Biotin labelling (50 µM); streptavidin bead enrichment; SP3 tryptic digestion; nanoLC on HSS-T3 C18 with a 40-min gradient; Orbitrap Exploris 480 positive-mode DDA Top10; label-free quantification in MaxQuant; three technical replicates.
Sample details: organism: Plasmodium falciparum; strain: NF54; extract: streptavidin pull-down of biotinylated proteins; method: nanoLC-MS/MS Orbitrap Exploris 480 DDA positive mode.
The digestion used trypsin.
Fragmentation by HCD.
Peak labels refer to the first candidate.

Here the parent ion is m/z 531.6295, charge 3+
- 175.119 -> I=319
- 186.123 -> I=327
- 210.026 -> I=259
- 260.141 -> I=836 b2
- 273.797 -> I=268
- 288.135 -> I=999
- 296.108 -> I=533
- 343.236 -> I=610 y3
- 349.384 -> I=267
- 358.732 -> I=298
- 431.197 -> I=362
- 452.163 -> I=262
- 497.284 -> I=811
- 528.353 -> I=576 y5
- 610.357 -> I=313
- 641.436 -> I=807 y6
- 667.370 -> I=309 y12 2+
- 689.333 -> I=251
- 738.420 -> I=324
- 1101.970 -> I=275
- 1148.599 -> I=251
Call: MKEVAETYLGKPVK
Conf.: 0.90
Alternatives: n/a
Calculated monoisotopic mass: 1591.8644 Da
Precursor error: +1.4 ppm
Intensity explained: 34%
Measured neutral mass: 1591.867 Da